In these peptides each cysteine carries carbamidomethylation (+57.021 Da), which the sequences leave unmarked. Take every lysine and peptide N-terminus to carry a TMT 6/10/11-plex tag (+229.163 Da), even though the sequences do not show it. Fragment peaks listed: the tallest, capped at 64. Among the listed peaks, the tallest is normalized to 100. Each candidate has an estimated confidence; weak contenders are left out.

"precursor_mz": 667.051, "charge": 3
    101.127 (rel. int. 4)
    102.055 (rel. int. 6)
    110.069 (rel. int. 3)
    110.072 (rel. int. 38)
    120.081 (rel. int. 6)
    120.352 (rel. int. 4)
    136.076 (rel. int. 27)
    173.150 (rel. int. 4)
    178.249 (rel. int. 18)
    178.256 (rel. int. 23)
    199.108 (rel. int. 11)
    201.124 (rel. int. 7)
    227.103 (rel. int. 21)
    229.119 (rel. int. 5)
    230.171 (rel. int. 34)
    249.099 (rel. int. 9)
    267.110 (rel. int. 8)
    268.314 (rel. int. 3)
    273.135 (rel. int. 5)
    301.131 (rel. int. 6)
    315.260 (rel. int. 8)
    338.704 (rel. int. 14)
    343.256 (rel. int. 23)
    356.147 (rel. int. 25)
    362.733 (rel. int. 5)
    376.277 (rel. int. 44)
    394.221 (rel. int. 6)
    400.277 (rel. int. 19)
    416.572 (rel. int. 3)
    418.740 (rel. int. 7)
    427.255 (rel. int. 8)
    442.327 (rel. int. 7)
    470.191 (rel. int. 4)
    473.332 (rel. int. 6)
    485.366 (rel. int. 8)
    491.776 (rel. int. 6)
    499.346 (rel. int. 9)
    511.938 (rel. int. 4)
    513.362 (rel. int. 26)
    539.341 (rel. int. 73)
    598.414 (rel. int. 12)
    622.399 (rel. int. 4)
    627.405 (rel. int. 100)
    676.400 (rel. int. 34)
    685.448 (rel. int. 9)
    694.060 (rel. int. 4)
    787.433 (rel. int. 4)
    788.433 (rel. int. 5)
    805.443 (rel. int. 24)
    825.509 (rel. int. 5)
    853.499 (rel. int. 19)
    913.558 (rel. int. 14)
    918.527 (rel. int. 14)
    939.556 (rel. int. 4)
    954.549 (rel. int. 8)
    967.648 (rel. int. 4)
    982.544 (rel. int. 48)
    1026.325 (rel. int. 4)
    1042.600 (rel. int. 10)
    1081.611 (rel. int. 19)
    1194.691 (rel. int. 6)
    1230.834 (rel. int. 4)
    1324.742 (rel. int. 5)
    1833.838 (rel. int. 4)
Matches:
1. LGINPEEVLEHYK, probability 0.99
Mods: only the fixed ones
Formula: C86[13C]8H149N19[15N]2O26
Cleavages seen: 11 of 12
Protein's organism: Desulfitobacterium hafniense
Assigned peaks:
102.055  imm(E)
110.072  imm(H)
136.076  imm(Y)
199.108  int(PE-CO)
201.124  int(EV-CO)
227.103  int(PE)
229.119  int(EV)
230.171  cleaved tag
249.099  int(EH-H2O)
267.110  int(EH)
273.135  int(HY-CO)
301.131  int(HY)
315.260  a1
338.704  y3++
343.256  b1
356.147  int(PEE)
376.277  y1
394.221  y4-H2O++
400.277  b2
470.191  int(NPEE)
485.366  a3
513.362  b3
539.341  y2
627.405  b4
676.400  y3
787.433  y4-H2O
805.443  y4
825.509  a6
853.499  b6
918.527  y5
954.549  a7
982.544  b7
1081.611  b8
1194.691  b9

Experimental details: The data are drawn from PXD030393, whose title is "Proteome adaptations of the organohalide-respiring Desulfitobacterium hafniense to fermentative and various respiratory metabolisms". Source species: Desulfitobacterium hafniense DCB-2. Experimental condition: strain: DCB-2; material: cells; extract: OFF-Gel peptide fraction; fraction: 03. Digest: trypsin. For these measurements the instrument was Orbitrap Fusion Lumos and fragmentation was done by HCD.